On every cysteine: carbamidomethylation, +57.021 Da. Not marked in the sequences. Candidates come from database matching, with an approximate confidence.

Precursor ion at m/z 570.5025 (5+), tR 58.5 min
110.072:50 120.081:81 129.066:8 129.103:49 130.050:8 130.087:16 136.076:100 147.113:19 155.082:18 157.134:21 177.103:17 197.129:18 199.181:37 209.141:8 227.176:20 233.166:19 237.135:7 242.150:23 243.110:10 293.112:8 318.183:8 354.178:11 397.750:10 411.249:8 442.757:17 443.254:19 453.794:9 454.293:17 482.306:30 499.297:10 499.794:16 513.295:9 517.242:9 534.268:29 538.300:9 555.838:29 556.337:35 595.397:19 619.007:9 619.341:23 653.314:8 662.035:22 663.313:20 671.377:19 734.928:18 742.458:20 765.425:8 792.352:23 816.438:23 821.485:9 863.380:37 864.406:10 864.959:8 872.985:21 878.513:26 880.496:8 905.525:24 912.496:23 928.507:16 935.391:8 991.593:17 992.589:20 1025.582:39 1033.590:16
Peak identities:
- 147.113: y1
- 482.306: y4
- 595.397: y5
- 742.458: y6
- 905.525: y7
- 1033.590: y8
- 816.438: y13 2+
- 872.985: y14 2+
- 534.268: b5
- 663.313: b6
- 792.352: b7
- 863.380: b8
- 129.103: y1-H2O
- 130.087: y1-NH3
- 928.507: y15-NH3 2+
- 354.178: b4-NH3
- 177.103: b4-H2O 2+
- 517.242: b5-NH3
- 129.066: internal AG
- 209.141: internal HV-CO
- 237.135: internal HV
- 242.150: internal LQ
- 243.110: internal AGN
- 293.112: internal YE
- 110.072: immonium H
- 120.081: immonium F
- 136.076: immonium Y
Proposed peptides:
#1 KAGNYEEALQLYQHAVQYFLHVVK - 0.99
Elemental formula: C133H198N34O36
Protein: Vacuolar protein sorting-associated protein 4B (VPS4B, O75351)
Position in protein: 23-46
Taxon: Homo sapiens
Neutral mass: 2847.476 Da
Stretches of unproven order: K1-Y5, L9-Q10, Y12-V16, H21-V23

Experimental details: This sample is of Homo sapiens origin. Ions fragmented via HCD.